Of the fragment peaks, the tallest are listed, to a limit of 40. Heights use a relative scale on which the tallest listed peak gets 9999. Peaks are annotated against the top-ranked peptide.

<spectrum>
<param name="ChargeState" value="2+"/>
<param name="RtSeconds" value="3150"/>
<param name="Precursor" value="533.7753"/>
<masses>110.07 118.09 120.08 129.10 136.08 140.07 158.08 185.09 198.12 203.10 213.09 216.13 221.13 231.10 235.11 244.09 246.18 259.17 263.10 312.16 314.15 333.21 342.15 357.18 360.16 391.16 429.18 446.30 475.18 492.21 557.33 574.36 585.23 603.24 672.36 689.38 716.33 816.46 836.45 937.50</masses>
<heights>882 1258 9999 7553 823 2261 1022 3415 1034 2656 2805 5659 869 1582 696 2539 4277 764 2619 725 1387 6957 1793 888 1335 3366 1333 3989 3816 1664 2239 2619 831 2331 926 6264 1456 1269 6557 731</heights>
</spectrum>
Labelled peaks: y1 = 118.09, imm F = 120.08, internal-SK-H2O = 198.12, a2 = 203.10, b2-H2O = 213.09, internal-SK = 216.13, b2 = 231.10, internal-FD-CO = 235.11, internal-DQ = 244.09, y2 = 246.18, internal-FD = 263.10, y3 = 333.21, internal-DQI = 357.18, b3-H2O = 360.16, internal-FDQ = 391.16, y4 = 446.30, b4-H2O = 475.18, internal-TFDQ = 492.21, y5-NH3 = 557.33, y5 = 574.36, b5-H2O = 603.24, y6-NH3 = 672.36, y6 = 689.38, b6-H2O = 716.33, y7 = 836.45, y8 = 937.50
Likeliest peptide: ETFDQISKV (99%)
Mass error: +1.7 ppm | Explained intensity: 76% | Cleavages seen: 8 of 8 | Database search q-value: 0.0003 | Order not shown by the fragments: none

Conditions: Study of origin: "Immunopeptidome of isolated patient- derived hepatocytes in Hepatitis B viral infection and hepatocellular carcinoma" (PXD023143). Taxonomy: Homo sapiens. Recorded for this sample: extract: HLA-I bound peptides (immunoprecipitation). Enzyme: none (no digestion step). Spectra from Orbitrap Fusion Lumos, fragmentation method HCD.